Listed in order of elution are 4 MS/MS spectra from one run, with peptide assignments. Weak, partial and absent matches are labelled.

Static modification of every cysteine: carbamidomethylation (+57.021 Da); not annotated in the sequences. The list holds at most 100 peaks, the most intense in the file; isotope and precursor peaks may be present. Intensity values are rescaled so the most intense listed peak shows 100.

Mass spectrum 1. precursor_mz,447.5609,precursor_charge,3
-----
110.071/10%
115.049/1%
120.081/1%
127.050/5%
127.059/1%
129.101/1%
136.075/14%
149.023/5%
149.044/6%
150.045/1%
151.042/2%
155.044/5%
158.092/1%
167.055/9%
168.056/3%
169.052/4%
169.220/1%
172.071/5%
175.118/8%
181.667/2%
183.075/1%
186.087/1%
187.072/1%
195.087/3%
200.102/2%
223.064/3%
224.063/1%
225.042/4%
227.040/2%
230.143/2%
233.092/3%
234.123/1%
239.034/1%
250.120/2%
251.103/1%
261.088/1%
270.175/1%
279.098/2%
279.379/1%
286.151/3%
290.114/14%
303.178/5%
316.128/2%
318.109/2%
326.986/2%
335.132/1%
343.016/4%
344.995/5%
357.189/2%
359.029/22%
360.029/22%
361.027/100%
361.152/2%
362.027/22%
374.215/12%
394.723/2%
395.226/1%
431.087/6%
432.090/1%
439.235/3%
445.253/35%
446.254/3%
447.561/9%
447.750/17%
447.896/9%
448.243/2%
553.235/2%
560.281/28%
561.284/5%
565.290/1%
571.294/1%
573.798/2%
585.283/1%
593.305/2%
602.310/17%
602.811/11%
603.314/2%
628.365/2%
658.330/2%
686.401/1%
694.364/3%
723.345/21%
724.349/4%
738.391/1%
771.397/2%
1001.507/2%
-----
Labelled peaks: 175.118 y1 +R, 230.143 y3++ +QR, 394.723 y6++ +LSE, 573.798 y9++ +QTE, 602.310 y10++ +G, 195.087 b2 +HG, 553.235 b5 +QTE, 158.092 y1-NH3, 571.294 y4-NH3, 286.151 y4-NH3++, 658.330 y5-NH3, 1001.507 y8-NH3, 565.290 y9-NH3++, 593.305 y10-H2O++, 447.561 precursor+++, 110.071 imm H, 395.226 y6++ isotope, 447.896 precursor+++ isotope, 602.811 y10++ isotope, 603.314 y10++ 2nd isotope
Top hit: HGQTELSEQRR, 90%
Explained intensity: 17% | Organism: Mycobacterium tuberculosis | Order not shown by the fragments: Q3-E5, L6-E8, Q9-R10

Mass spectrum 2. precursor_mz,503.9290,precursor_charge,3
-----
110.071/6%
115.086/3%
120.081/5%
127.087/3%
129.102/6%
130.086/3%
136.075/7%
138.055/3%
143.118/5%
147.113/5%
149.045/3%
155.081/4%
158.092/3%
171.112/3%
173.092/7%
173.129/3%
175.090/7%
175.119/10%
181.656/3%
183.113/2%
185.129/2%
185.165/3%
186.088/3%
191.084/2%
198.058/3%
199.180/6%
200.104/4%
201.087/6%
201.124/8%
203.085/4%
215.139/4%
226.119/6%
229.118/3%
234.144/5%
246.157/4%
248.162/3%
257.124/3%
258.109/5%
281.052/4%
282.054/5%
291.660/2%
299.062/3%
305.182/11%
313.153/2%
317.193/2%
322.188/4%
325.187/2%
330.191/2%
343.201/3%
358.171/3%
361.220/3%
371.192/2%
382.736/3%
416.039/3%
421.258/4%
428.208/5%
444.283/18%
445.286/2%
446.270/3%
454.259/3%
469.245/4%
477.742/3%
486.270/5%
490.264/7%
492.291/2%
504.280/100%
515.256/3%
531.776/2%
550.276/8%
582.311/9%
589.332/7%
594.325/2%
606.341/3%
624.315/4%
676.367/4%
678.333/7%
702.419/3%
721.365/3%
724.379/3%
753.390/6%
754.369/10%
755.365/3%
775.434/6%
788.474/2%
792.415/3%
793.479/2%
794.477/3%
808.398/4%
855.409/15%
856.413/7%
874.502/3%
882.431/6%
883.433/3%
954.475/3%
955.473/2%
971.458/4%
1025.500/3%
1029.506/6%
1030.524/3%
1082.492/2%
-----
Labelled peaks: 175.119 y1 +R, 322.188 y2 +F, 421.258 y3 +V, 492.291 y4 +A, 606.341 y5 +N, 721.365 y6 +D, 808.398 y7 +S, 971.458 y8 +Y, 158.092 y1-NH3, 1082.492 y9-NH3, 199.180 a2, 120.081 imm F, 136.075 imm Y
Top hit: LISPQYSDNAVFR, 85% or AEGLLAVTGDGAHAAR isolated at M+1, 5%
Different peptides fit this precursor.
Explained intensity: 11% | Organism: Mycobacterium tuberculosis | Order not shown by the fragments: L1-Q5
Looks chimeric with: MAM(ox)MFEDGHPLSK (3+, m/z 503.89): 147.113 y1, 203.085 b2, 234.144 y2, 444.283 y4, 753.390 y7, 882.431 y8, 1029.506 y9

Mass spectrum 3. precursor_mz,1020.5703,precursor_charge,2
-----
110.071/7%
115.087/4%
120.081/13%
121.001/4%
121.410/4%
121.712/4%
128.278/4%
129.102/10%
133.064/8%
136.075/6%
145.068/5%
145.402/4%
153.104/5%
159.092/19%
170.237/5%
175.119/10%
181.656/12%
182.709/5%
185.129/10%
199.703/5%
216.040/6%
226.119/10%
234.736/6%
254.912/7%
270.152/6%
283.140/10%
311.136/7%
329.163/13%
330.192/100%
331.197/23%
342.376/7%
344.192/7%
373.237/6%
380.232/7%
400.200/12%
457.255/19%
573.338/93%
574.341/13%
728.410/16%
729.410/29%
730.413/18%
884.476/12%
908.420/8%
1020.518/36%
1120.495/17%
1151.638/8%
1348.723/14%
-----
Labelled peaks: 175.119 y1 +R, 573.338 y5, 884.476 y8 +PVD, 1151.638 y11 +PGI, 574.341 y5 isotope
Top hit: KITVSTTTGPGIPVDPSITR, 60%

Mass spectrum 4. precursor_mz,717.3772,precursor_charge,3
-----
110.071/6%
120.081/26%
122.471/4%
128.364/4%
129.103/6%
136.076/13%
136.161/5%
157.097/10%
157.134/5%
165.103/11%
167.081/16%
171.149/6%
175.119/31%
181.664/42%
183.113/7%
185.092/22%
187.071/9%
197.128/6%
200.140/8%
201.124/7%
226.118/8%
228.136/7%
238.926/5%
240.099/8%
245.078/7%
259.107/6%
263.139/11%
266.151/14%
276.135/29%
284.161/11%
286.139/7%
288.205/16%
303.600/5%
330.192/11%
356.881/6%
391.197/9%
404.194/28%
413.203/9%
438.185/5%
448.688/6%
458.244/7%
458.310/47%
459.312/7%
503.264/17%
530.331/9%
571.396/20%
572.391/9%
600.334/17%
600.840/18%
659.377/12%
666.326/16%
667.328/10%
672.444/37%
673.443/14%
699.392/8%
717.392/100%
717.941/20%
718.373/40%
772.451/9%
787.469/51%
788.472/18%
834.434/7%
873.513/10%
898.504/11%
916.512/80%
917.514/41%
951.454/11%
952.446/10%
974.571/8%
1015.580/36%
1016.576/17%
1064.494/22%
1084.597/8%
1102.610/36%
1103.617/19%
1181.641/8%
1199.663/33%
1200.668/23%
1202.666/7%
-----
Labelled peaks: 175.119 y1 +R, 288.205 y2 +L, 458.310 y4 +GI, 571.396 y5 +I, 672.444 y6 +T, 787.469 y7 +D, 916.512 y8 +E, 1015.580 y9 +V, 1102.610 y10 +S, 1199.663 y11 +P, 600.334 y11++, 276.135 b2 +FQ, 404.194 b3 +Q, 503.264 b4 +V, 666.326 b5 +Y, 951.454 b8 +VGE, 898.504 y8-H2O, 1084.597 y10-H2O, 1181.641 y11-H2O, 259.107 b2-NH3, 129.103 internal VG-CO, 157.097 internal VG, 167.081 internal PS-H2O, 185.092 internal PS, 187.071 internal GE, 200.140 internal QV-CO, 228.136 internal QV, 245.078 internal ED, 263.139 internal VY, 266.151 internal PSV-H2O, 284.161 internal PSV, 286.139 internal VGE, 391.197 internal QVY, 413.203 internal EPSV, 120.081 imm F, 136.076 imm Y, 459.312 y4 isotope, 600.840 y11++ isotope, 667.328 b5 isotope, 673.443 y6 isotope, 788.472 y7 isotope, 917.514 y8 isotope, 1016.576 y9 isotope, 1103.617 y10 isotope, 1200.668 y11 isotope
Top hit: FQQVYVGEPSVEDTIGILR, 99%
Explained intensity: 67% | Organism: Mycobacterium tuberculosis | Order not shown by the fragments: F1-Q2, V6-E8, G16-I17
Looks chimeric with: SGSIKFDDVDITTLEGAALAK (3+, m/z 717.71): 530.331 y6, 659.377 y7, 1064.494 b10, 1202.666 y12

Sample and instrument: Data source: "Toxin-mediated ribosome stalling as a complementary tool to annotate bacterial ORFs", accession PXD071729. The biological material was derived from Mycobacterium tuberculosis H37Rv. The digestion used trypsin. Data were collected on Orbitrap Eclipse.